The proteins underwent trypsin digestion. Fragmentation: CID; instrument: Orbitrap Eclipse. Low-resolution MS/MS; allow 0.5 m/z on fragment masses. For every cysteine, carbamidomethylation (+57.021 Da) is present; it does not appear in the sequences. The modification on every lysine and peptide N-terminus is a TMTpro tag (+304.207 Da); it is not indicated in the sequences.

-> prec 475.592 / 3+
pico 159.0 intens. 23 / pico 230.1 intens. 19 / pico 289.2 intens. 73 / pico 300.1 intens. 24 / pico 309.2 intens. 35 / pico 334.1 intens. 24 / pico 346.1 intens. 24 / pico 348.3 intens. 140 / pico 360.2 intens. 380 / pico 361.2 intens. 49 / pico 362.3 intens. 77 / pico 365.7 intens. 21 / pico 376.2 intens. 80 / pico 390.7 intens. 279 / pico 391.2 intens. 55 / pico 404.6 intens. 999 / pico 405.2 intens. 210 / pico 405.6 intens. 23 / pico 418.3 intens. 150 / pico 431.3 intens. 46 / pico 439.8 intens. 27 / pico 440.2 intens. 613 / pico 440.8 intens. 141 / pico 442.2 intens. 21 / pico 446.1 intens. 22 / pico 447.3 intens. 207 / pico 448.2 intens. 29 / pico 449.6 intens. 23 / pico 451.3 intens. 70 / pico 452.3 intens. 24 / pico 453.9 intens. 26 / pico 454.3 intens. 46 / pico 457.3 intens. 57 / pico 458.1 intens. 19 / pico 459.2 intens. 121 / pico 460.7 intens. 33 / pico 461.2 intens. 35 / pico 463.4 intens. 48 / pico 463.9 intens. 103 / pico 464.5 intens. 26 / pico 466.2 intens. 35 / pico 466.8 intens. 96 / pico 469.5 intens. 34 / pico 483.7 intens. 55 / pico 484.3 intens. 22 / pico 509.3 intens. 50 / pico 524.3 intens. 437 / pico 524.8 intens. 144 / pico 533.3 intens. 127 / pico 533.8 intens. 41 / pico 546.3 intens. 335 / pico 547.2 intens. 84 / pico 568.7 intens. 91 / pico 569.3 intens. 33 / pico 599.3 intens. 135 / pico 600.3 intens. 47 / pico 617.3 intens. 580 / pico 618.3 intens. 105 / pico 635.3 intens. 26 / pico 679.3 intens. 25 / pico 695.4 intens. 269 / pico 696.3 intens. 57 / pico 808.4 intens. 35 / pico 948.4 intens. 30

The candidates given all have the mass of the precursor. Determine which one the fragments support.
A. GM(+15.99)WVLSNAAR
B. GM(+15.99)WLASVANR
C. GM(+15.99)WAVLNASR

It is B, GM(+15.99)WLASVANR.

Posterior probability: 98%
Labelled peaks:
289.2 → y2
360.2 → y3
459.2 → y4
546.3 → y5
617.3 → y6
309.2 → y6++
365.7 → y7++
362.3 → b1
509.3 → b2
695.4 → b3
348.3 → b3++
808.4 → b4
404.6 → b4++
440.2 → b5++
533.3 → b7++
568.7 → b8++
599.3 → y6-H2O
524.3 → b7-H2O++
361.2 → y3 iso1
547.2 → y5 iso1
618.3 → y6 iso1
696.3 → b3 iso1